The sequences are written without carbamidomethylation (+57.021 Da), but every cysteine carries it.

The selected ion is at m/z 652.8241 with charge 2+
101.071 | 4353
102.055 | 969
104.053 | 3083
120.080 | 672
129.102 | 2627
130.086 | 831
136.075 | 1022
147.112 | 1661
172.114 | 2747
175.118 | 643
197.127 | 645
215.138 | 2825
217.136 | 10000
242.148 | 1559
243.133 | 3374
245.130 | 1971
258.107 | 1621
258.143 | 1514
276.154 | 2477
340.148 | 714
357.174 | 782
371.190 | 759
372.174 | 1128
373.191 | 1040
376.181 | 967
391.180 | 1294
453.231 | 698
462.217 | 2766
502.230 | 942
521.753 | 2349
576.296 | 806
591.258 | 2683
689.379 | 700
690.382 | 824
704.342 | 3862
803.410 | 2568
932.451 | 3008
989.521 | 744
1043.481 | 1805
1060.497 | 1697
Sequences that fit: {"MLQEVLEADEK": 0.99}
PTMs: none
From protein: PDZ and LIM domain protein 2 (PDLIM2, A0A671U7W3)
Protein's organism: Sparus aurata
Neutral mass: 1303.634 Da
Peak assignments:
101.071 | 4353 imm Q
102.055 | 969 imm E
104.053 | 3083 imm M
120.080 | 672 ?
129.102 | 2627 y1-H2O
130.086 | 831 y1-NH3
136.075 | 1022 ?
147.112 | 1661 y1
172.114 | 2747 ?
175.118 | 643 ?
197.127 | 645 ?
215.138 | 2825 ?
217.136 | 10000 a2
242.148 | 1559 int. LQ
243.133 | 3374 ?
245.130 | 1971 b2
258.107 | 1621 int. QE
258.143 | 1514 y2-H2O
276.154 | 2477 y2
340.148 | 714 ?
357.174 | 782 int. QEV
371.190 | 759 int. LQE
372.174 | 1128 ?
373.191 | 1040 b3
376.181 | 967 ?
391.180 | 1294 y3
453.231 | 698 ?
462.217 | 2766 y4
502.230 | 942 b4
521.753 | 2349 y9-H2O 2+
576.296 | 806 ?
591.258 | 2683 y5
689.379 | 700 ?
690.382 | 824 ?
704.342 | 3862 y6
803.410 | 2568 y7
932.451 | 3008 y8
989.521 | 744 ?
1043.481 | 1805 y9-NH3
1060.497 | 1697 ?
Probably mixed in: IEELQLTVNDK/2 at m/z 651.35, with 243.133: b2, 372.174: b3, 376.181: y3, 576.296: y5, 689.379: y6

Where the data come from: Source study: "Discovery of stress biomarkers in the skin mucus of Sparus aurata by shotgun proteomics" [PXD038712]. Species sampled: Sparus aurata. Sample conditions: material: skin mucus; treatment: hypoxia. enzyme=trypsin. Instrument used: Q Exactive.